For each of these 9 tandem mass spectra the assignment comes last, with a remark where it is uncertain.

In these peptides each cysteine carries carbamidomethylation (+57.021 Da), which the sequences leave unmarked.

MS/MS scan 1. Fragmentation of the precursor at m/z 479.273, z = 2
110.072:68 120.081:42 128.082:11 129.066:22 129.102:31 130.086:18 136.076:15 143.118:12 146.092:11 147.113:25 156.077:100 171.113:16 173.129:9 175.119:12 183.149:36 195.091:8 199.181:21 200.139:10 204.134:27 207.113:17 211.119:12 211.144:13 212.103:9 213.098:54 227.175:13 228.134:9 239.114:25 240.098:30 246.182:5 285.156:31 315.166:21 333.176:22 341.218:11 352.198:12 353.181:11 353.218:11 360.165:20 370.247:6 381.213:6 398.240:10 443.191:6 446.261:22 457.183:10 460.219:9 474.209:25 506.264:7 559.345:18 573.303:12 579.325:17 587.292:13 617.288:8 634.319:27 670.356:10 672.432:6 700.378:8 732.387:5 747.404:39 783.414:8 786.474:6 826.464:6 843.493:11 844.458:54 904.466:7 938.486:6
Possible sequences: no reliable match
Observed mass: 956.531 Da

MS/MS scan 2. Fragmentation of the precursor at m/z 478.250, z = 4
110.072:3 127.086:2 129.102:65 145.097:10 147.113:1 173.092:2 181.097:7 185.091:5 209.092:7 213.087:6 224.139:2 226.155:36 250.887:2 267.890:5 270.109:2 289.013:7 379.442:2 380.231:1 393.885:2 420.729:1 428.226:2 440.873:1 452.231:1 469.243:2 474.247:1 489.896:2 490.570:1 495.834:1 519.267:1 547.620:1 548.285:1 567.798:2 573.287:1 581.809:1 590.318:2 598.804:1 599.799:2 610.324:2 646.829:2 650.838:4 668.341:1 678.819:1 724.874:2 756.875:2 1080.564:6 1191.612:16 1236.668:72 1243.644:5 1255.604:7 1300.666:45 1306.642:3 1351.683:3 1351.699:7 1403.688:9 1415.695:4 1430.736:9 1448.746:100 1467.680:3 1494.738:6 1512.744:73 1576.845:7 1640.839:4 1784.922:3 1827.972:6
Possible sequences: unassigned
Observed mass: 1908.971 Da

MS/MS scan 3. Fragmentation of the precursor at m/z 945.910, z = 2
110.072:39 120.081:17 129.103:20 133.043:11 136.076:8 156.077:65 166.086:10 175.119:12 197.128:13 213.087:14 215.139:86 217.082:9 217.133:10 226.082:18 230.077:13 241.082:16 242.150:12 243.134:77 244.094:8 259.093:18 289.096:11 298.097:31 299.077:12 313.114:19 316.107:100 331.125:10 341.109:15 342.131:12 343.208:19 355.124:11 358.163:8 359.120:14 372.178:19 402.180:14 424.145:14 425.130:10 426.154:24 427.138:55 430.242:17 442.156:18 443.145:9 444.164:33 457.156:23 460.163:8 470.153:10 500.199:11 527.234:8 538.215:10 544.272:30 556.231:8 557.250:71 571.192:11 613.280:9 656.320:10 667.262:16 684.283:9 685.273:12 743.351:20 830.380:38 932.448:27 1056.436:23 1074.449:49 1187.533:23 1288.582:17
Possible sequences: {"EEPDEDIMPQYPQGDK": "weak, 45%", "other": "weak, 55%"}
Observed mass: 1889.805 Da
Matched peaks: 129.103: y1-H2O, 136.076: immonium Y, 241.082: b2-H2O, 259.093: b2, 544.272: y5, 932.448: y8, 1056.436: b9

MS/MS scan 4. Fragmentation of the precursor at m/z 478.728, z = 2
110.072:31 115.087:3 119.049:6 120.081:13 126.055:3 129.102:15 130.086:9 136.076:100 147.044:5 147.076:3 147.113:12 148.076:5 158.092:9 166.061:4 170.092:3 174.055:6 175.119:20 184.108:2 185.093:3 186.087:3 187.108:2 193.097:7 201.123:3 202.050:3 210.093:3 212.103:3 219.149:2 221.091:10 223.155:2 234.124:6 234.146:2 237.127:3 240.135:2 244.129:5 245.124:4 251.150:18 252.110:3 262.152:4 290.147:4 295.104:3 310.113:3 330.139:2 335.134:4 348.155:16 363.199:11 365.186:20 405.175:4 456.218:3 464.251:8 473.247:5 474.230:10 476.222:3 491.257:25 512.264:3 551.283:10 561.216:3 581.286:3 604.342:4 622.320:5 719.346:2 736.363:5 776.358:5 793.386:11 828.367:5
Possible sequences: no reliable match
Observed mass: 955.441 Da

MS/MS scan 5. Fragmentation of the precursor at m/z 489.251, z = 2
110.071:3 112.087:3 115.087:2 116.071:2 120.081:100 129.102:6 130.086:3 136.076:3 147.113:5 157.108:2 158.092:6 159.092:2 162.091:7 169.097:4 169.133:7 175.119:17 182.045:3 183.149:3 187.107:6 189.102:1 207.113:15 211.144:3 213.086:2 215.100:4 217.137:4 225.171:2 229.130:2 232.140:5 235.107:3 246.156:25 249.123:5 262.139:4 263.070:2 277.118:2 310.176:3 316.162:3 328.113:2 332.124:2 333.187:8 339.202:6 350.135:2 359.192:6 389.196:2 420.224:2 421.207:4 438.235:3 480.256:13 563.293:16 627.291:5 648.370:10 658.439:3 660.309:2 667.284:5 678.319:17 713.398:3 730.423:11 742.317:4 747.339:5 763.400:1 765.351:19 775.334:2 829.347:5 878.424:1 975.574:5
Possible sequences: {"VDDPIQYK": "strong, 90%"}
Formula: C44H68N10O15 | Theoretical neutral mass: 976.4866 Da | Cleavages seen: 6 of 7 | Observed mass: 976.487 Da
Matched peaks: 129.102: y1-H2O, 130.086: y1-NH3, 136.076: immonium Y, 147.113: y1, 187.107: a2, 215.100: b2, 310.176: y2, 420.224: y3-H2O, 421.207: y3-NH3, 438.235: y3, 648.370: y5, 763.400: y6, 878.424: y7

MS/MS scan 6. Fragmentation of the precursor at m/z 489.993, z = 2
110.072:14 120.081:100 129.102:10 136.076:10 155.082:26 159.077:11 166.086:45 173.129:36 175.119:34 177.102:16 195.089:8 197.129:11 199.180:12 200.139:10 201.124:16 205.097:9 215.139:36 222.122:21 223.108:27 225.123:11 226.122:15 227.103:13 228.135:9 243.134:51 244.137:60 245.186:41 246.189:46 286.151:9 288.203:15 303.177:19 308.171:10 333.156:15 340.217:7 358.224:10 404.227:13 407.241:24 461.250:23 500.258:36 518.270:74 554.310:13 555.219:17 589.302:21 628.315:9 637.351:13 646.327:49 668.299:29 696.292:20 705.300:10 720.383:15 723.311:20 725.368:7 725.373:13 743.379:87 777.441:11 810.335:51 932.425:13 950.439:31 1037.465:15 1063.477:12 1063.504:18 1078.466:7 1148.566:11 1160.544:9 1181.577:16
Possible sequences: unidentified
Observed mass: 977.971 Da

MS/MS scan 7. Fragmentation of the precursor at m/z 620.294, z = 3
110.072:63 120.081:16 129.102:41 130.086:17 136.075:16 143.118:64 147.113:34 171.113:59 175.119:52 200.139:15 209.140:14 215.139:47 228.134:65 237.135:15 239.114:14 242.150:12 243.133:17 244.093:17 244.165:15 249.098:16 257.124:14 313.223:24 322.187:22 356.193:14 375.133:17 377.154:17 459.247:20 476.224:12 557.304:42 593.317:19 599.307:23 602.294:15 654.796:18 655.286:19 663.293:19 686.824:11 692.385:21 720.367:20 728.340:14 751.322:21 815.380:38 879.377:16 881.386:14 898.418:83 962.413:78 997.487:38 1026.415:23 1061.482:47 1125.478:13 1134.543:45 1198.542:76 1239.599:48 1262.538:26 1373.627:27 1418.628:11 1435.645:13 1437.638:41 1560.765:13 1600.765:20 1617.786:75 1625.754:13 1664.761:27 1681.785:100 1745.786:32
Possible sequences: {"IGGIQQHVM[+15.9949]SEGM[+15.9949]HFR": "very strong, 99%"}
Formula: C78H123N25O24S2 | Theoretical neutral mass: 1857.8614 Da | Cleavages seen: 10 of 15 | Observed mass: 1857.860 Da
Matched peaks: 110.072: immonium H, 120.081: immonium F, 143.118: a2, 171.113: b2, 175.119: y1, 200.139: a3, 228.134: b3, 322.187: y2, 356.193: int. GGIQ, 459.247: y3, 599.307: y5-CH4SO, 751.322: y12-NH3 2+, 815.380: y7-CH4SO, 879.377: y7, 962.413: y8-CH4SO, 1026.415: y8, 1061.482: y9-CH4SO, 1125.478: y9, 1198.542: y10-CH4SO, 1262.538: y10, 1681.785: y15-CH4SO, 1745.786: y15

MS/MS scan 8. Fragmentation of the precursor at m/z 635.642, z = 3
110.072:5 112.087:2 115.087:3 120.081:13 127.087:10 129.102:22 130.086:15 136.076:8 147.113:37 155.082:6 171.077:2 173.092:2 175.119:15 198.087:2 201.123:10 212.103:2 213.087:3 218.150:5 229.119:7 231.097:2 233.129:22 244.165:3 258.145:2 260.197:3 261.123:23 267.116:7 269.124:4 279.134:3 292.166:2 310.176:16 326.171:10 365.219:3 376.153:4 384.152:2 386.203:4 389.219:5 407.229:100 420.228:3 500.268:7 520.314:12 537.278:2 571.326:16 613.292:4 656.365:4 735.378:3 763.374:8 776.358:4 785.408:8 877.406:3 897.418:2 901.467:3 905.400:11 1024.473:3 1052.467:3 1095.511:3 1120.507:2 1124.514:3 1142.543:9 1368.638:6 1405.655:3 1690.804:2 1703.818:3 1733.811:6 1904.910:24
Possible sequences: {"GPPREPEPMEERPPMR": "strong, 90%"}
Formula: C80H129N25O25S2 | Theoretical neutral mass: 1903.9033 Da | Cleavages seen: 7 of 15 | Observed mass: 1903.904 Da
Matched peaks: 112.087: immonium R-NH3, 127.087: a2, 155.082: b2, 175.119: y1, 500.268: y4, 537.278: b5, 656.365: y5, 735.378: a7, 763.374: b7, 785.408: y6, 897.418: y7-NH3, 1120.507: b10, 1142.543: y9, 1368.638: y11, 1405.655: b12, 1733.811: y14-NH3, 1904.910: p

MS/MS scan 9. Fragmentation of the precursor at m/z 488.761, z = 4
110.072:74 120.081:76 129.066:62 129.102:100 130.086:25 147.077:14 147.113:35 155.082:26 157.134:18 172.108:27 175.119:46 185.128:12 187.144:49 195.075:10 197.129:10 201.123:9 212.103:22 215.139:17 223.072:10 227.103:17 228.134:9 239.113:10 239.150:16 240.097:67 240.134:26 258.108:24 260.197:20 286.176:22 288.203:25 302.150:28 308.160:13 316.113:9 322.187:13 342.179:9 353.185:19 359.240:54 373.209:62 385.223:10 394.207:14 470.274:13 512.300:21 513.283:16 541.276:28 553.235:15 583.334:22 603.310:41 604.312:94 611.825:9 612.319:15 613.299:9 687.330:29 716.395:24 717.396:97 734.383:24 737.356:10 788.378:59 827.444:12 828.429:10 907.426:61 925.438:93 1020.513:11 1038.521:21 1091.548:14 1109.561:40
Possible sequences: {"QKPGFATIAIHTGQEPEK": "strong, 90%"}
Formula: C87H138N24O27 | Theoretical neutral mass: 1951.0163 Da | Cleavages seen: 8 of 17 | Observed mass: 1951.015 Da
Matched peaks: 110.072: immonium H, 120.081: b2-H2O 2+, 129.102: y1-H2O, 130.086: y1-NH3, 147.113: y1, 239.150: b2-H2O, 240.134: b2-NH3, 286.176: int. ATI, 302.150: int. PGF, 322.187: int. AIH, 373.209: y3, 394.207: b4-NH3, 541.276: b5-NH3, 603.310: y11-NH3 2+, 611.825: y11 2+, 612.319: b6-NH3, 687.330: y6, 788.378: y7, 907.426: y8-H2O, 925.438: y8, 1020.513: y9-H2O, 1038.521: y9, 1091.548: y10-H2O, 1109.561: y10

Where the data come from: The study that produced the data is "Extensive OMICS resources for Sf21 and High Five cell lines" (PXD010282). Organisms in this study: Spodoptera frugiperda and Trichoplusia ni. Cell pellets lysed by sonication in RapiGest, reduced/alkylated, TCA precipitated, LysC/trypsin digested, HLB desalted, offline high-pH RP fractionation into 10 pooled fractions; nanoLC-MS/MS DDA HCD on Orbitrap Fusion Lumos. The sample was digested using trypsin. Processing: isotope clusters collapsed and converted to charge 1; other peaks left as measured.